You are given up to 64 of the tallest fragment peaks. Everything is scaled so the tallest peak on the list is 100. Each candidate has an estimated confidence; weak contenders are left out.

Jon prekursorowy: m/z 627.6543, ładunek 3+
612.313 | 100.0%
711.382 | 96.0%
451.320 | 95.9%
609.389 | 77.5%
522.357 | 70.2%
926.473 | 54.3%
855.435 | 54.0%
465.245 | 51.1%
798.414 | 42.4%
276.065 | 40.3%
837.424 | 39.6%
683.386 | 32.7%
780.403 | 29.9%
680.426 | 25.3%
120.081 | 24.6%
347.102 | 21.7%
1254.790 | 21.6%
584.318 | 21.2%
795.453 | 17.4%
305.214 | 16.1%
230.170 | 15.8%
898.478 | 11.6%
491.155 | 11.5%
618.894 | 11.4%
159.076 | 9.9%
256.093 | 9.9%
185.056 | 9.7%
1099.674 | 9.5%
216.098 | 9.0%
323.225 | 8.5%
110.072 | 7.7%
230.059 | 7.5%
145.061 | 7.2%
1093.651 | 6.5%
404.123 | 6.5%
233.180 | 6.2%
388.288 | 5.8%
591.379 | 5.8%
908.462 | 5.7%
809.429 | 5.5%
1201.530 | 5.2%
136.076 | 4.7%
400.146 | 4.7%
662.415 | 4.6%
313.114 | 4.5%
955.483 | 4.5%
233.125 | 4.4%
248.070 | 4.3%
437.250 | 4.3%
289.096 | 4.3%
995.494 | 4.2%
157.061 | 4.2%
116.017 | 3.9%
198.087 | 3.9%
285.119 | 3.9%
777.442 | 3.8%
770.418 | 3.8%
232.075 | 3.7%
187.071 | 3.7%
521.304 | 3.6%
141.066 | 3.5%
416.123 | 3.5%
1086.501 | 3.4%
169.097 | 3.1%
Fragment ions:
- 120.08: imm(F)
- 141.07: internal-AS-H2O
- 145.06: internal-SG
- 159.08: internal-AS
- 187.07: internal-DA
- 198.09: internal-SGA-H2O
- 216.10: internal-SGA
- 232.08: internal-AC[Carbamidomethyl]
- 248.07: internal-C[Carbamidomethyl]D-CO
- 276.07: internal-C[Carbamidomethyl]D
- 289.10: internal-GAC[Carbamidomethyl]
- 305.21: tag ion
- 347.10: internal-AC[Carbamidomethyl]D
- 404.12: internal-GAC[Carbamidomethyl]D
- 437.25: a1+
- 451.32: y1+
- 465.25: b1+
- 522.36: y2+
- 584.32: a2+
- 591.38: y3-H2O+
- 609.39: y3+
- 612.31: b2+
- 662.42: y4-H2O+
- 680.43: y4+
- 683.39: a3+
- 711.38: b3+
- 770.42: a4+
- 777.44: y5-H2O+
- 780.40: b4-H2O+
- 795.45: y5+
- 798.41: b4+
- 837.42: b5-H2O+
- 855.44: b5+
- 898.48: a6+
- 908.46: b6-H2O+
- 926.47: b6+
- 955.48: y6+
- 1086.50: b7+
- 1201.53: b8+
Hits:
* [TMTpro]-C[Carbamidomethyl]FVSGAC[Carbamidomethyl]DASAK[TMTpro], 0.99
Mods: a TMTpro tag on the N-terminus, carbamidomethylation on C1, carbamidomethylation on C7 and a TMTpro tag on K12 | Formula: C67[13C]14H131N17[15N]4O25S2 | Share of listed intensity explained: 85% | Cleavages seen: 11 of 11 | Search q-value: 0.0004 | Protein's organism: Python bivittatus

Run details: Organism(s): Python bivittatus. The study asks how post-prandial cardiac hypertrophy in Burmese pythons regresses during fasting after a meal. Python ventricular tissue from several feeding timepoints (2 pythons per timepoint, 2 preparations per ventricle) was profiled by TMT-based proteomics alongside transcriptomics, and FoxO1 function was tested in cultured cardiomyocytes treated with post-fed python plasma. Sample conditions: material: heart ventricle tissue; mixed: pooled feeding timepoints (TMT multiplex). The digesting enzyme was trypsin. Spectra from Q Exactive HF-X. Processing: isotope clusters collapsed and converted to charge 1; other peaks left as measured.